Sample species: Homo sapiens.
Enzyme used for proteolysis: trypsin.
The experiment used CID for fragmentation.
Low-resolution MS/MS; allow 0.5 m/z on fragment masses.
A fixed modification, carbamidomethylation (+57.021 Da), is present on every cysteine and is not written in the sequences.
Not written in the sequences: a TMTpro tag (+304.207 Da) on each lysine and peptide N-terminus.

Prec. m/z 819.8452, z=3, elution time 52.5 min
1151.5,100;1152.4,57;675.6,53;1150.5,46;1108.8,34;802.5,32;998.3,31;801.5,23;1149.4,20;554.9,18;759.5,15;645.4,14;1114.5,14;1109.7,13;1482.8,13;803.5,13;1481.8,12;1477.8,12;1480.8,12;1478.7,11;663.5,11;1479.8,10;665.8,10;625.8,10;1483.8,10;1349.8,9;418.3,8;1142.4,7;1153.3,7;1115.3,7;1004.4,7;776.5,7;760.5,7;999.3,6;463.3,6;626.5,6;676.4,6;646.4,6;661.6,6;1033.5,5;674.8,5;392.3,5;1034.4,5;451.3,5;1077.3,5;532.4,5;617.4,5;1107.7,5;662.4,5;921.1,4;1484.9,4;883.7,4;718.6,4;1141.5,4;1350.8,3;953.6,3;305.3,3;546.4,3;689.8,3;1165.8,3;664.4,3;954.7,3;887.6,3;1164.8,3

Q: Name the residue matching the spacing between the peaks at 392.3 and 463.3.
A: Subtraction gives 71.0, which matches the residue mass of alanine (A) (71.0).

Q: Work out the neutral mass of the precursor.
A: With 1.00728 as the proton mass, (m/z − 1.00728) × 3 = 2456.514 Da.

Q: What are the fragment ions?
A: 451.3 (y1); 1108.8 (y4); 554.9 (y4^2); 921.1 (y9^2); 998.3 (y11^2); 665.8 (y11^3); 392.3 (b1); 463.3 (b2); 617.4 (b4); 625.8 (b8^2); 1349.8 (b9); 675.6 (b9^2); 1004.4 (b12^2); 532.4 (a3); 1109.7 (y4 13C); 1350.8 (b9 13C)

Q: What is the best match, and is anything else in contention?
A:
  SAPGGGSKVPQKK 0.99

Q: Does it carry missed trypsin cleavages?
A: The enzyme failed to cut after K8 and K12, giving a count of 2.

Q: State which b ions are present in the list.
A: b1, b2, b4, b8, b9 and b12.